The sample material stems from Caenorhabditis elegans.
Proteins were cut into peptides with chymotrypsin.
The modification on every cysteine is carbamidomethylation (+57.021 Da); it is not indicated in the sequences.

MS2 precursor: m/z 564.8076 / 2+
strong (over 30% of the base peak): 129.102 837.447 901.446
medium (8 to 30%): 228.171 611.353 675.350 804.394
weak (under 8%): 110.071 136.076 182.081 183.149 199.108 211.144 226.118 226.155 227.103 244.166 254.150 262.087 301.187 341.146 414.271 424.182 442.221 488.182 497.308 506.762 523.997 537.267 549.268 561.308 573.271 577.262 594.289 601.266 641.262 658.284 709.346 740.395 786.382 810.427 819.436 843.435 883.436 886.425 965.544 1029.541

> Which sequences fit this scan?
VKPENM[Oxidation]LGPK
Posterior probability: 0.99

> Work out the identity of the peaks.
129.10 is y1-H2O+, 901.45 is y8+, 837.45 is y8-CH4SO+, 611.35 is y6-CH4SO+, 675.35 is y6+, 804.39 is y7+, 228.17 is b2+, 740.40 is y7-CH4SO+, 301.19 is y3+, 1029.54 is y9+, 414.27 is y4+, 488.18 is PENM[Oxidation] internal, 341.15 is PEN internal, 965.54 is y9-CH4SO+, 601.27 is PENM[Oxidation]L internal, 244.17 is y2+, 497.31 is y5-CH4SO+, 226.16 is y2-H2O+, 506.76 is y9-NH3++, 211.14 is b2-NH3+, 442.22 is y8-H2O++, 883.44 is y8-H2O+, 561.31 is y5+, 786.38 is y7-H2O+, 658.28 is PENM[Oxidation]LG internal

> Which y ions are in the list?
y2, y3, y4, y5, y6, y7, y8 and y9.

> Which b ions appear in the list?
b2.

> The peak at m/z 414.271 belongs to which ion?
It is y4+ at m/z 414.271: the last 4 residues (LGPK), charge 1+.